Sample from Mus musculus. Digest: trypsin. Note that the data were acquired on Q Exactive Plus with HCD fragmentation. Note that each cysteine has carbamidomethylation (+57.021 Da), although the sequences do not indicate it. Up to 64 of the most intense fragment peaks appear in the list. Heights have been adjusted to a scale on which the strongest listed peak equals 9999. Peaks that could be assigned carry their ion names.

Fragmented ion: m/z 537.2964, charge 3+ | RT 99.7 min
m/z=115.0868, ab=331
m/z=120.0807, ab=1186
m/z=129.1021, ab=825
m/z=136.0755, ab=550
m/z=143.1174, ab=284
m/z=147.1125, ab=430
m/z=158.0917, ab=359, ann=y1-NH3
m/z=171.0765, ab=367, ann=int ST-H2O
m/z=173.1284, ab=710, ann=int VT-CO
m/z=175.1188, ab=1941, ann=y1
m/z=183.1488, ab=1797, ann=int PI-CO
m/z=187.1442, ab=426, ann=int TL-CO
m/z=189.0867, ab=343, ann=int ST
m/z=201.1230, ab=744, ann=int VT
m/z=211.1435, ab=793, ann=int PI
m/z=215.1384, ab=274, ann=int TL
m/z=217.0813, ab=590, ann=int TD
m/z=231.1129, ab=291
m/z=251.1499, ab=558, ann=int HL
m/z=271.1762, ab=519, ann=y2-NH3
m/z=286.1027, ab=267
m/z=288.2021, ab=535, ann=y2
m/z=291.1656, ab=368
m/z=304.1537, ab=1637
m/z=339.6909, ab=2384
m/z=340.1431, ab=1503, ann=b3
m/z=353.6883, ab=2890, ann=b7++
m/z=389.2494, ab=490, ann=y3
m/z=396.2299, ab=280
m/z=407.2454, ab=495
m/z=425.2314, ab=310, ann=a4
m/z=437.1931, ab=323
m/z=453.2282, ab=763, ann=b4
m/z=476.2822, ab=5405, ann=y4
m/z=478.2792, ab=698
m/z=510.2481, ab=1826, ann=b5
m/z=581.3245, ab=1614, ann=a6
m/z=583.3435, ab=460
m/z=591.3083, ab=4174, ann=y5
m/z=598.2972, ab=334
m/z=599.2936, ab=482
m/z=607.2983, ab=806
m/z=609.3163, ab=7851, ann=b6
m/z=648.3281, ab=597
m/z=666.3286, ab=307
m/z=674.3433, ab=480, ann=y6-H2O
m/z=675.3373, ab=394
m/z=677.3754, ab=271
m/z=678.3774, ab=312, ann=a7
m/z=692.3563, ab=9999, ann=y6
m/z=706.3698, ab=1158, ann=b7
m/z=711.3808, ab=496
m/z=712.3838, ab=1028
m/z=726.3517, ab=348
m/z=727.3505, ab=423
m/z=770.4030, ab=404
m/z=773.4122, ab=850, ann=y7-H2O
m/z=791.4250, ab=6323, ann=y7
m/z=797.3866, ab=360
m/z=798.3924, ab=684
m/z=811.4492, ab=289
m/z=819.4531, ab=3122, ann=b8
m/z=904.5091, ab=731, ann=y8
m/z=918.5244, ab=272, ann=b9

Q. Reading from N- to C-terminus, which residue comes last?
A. Arginine [R].

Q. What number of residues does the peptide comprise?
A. Residue count: 15.

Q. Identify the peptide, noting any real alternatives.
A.
- MAHLGVPIVTDSTLR: 0.99

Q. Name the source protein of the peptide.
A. Syntaxin-binding protein 1 (Stxbp1, O08599), residues 443 to 457.

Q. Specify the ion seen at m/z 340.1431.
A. The signal at m/z 340.1431 corresponds to b3, namely the first 3 residues (MAH), charge 1+.